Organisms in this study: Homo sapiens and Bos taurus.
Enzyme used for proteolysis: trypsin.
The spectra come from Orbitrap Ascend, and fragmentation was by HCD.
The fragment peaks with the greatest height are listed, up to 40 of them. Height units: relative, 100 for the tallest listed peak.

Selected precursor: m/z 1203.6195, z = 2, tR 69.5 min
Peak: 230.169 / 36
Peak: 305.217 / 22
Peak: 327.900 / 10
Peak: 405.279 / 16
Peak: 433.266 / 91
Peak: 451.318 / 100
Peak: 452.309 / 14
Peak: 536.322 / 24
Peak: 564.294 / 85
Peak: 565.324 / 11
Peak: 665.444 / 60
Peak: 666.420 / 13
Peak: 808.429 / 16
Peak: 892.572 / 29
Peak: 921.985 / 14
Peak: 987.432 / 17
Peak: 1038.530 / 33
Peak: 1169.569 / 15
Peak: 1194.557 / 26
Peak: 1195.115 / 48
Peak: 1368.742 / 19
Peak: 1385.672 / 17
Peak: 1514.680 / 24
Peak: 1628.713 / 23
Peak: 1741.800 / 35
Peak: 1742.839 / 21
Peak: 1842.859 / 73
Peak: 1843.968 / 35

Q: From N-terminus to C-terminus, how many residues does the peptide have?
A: The peptide has 15 residues.

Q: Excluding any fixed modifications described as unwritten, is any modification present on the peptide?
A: Yes. On the peptide: a TMTpro tag on the N-terminus and a TMTpro tag on K15.

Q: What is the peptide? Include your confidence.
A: {"[+304.2071]-QMPFTEMSEENITIK[+304.2071]": "99%"}

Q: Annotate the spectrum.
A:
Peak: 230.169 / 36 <none>
Peak: 305.217 / 22 <none>
Peak: 327.900 / 10 <none>
Peak: 405.279 / 16 <a1+>
Peak: 433.266 / 91 <b1+>
Peak: 451.318 / 100 <y1+>
Peak: 452.309 / 14 <none>
Peak: 536.322 / 24 <a2+>
Peak: 564.294 / 85 <none>
Peak: 565.324 / 11 <none>
Peak: 665.444 / 60 <y3+>
Peak: 666.420 / 13 <none>
Peak: 808.429 / 16 <b4+>
Peak: 892.572 / 29 <y5+>
Peak: 921.985 / 14 <y13++>
Peak: 987.432 / 17 <none>
Peak: 1038.530 / 33 <b6+>
Peak: 1169.569 / 15 <b7+>
Peak: 1194.557 / 26 <none>
Peak: 1195.115 / 48 <p-NH3++>
Peak: 1368.742 / 19 <y9+>
Peak: 1385.672 / 17 <none>
Peak: 1514.680 / 24 <b10+>
Peak: 1628.713 / 23 <b11+>
Peak: 1741.800 / 35 <b12+>
Peak: 1742.839 / 21 <none>
Peak: 1842.859 / 73 <b13+>
Peak: 1843.968 / 35 <none>

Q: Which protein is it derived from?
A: DNA mismatch repair protein Msh2 (MSH2, P43246, Homo sapiens), residues 893 to 907.